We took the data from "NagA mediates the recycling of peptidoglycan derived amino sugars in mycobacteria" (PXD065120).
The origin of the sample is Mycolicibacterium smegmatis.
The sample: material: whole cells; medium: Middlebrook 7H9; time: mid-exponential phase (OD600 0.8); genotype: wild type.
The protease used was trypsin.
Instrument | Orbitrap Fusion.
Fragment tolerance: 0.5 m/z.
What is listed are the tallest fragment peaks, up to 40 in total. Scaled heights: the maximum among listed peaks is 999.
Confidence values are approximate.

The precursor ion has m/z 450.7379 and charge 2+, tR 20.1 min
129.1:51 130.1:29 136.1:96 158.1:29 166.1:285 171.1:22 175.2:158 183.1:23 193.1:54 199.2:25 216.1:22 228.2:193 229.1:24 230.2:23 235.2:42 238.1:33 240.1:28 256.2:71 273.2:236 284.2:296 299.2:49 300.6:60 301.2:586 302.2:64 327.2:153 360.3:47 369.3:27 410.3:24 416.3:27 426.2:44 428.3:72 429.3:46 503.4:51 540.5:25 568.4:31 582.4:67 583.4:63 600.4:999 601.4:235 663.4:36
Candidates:
#1 YHPSAAVR, near certain
Chemical formula: C40H61N13O11
Calculated monoisotopic mass: 899.4613 Da
Explained intensity: 65%
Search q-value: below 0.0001
From protein: Cytochrome bc1 complex cytochrome b subunit (MSMEG_4263, A0R052)
Residues: 20-27
Order not fixed by the main ion series: Y1-H2, A5-V7
Explained peaks: 600.4 = y6, 301.2 = b2, 284.2 = b2-17, 273.2 = a2, 601.4 = y6 iso1, 175.2 = y1, 327.2 = y3-18, 256.2 = y2-18, 582.4 = y6-18, 503.4 = y5, 158.1 = y1-17, 416.3 = y4